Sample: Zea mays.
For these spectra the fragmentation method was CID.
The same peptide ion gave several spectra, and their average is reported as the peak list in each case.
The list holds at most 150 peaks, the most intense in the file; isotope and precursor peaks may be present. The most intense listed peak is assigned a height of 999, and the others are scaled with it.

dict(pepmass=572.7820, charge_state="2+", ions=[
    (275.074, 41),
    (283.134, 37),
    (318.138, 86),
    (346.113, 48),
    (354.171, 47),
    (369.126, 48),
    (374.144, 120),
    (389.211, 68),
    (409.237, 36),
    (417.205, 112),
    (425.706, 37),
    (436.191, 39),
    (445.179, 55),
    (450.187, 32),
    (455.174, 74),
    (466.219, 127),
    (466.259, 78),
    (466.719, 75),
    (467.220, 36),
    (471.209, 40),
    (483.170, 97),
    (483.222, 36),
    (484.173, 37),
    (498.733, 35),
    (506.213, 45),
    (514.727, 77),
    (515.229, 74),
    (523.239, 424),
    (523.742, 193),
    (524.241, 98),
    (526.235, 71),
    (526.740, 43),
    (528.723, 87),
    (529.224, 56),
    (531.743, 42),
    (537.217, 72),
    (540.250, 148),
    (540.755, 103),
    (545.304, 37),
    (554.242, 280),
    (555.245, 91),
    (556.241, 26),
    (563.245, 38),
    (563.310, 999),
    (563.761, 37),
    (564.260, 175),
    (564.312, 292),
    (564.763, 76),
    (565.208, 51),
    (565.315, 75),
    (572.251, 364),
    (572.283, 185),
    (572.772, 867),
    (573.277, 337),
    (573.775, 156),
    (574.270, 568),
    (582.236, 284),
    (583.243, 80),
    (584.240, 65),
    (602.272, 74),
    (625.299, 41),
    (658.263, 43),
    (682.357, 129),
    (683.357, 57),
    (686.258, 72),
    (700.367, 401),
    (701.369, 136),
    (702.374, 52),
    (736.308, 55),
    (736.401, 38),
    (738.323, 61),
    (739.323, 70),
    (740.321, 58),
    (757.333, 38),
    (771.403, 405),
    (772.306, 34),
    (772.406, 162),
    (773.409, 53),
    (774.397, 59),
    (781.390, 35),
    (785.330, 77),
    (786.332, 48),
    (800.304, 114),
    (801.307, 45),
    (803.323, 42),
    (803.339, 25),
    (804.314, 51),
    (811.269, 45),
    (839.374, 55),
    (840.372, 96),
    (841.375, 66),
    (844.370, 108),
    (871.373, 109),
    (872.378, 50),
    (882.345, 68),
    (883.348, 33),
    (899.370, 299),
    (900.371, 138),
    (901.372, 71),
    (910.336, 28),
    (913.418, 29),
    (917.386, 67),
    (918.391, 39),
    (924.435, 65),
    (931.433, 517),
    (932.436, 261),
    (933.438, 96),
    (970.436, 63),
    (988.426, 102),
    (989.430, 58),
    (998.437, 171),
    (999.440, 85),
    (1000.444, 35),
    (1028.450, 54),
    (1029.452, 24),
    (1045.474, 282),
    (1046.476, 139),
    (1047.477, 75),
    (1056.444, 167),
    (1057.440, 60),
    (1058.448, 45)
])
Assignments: 409.237 [y(3)], 466.259 [y(4)], 563.310 [y(5)], 700.367 [y(6)], 771.403 [y(7)], 931.433 [y(8)], 466.219 [y(8)^2], 1045.474 [y(9)], 523.239 [y(9)^2], 374.144 [b(3)], 445.179 [b(4)], 582.236 [b(5)], 736.308 [b(7)], 899.370 [b(8)], 450.187 [b(8)^2], 998.437 [b(9)], 1028.450 [y(9)-NH3], 514.727 [y(9)-NH3^2], 565.208 [b(5)-NH3], 882.345 [b(8)-NH3], 554.242 [a(5)], 871.373 [a(8)], 970.436 [a(9)], 564.260 [precursor-NH3^2], 572.772 [precursor^2], 275.074 [int. NC(+57.02)], 318.138 [int. PGY], 346.113 [int. NC(+57.02)A], 369.126 [int. C(+57.02)AH], 417.205 [int. PGYV], 483.170 [int. NC(+57.02)AH], 466.719 [y(8)^2+i], 467.220 [y(8)^2+2i], 484.173 [int. NC(+57.02)AH+i], 515.229 [y(9)-NH3^2+i], 523.742 [y(9)^2+i], 524.241 [y(9)^2+2i], 555.245 [a(5)+i], 556.241 [a(5)+2i], 564.312 [y(5)+i], 564.763 [precursor-NH3^2+i], 565.315 [y(5)+2i], 573.277 [precursor^2+i], 573.775 [precursor^2+2i], 583.243 [b(5)+i], 701.369 [y(6)+i], 702.374 [y(6)+2i], 772.406 [y(7)+i], 773.409 [y(7)+2i], 872.378 [a(8)+i], 883.348 [b(8)-NH3+i], 900.371 [b(8)+i], 901.372 [b(8)+2i], 932.436 [y(8)+i], 933.438 [y(8)+2i], 999.440 [b(9)+i], 1000.444 [b(9)+2i], 1029.452 [y(9)-NH3+i], 1046.476 [y(9)+i], 1047.477 [y(9)+2i]
Putative IDs:
- VNC(+57.02)AHPGYVK - 0.99
PTMs: carbamidomethylation on C3
Molecular formula: C50H77N15O14S
Monoisotopic mass: 1143.5495 Da
Matched intensity: 67%
Bonds covered: 9 of 9
Order not fixed by the main ion series: none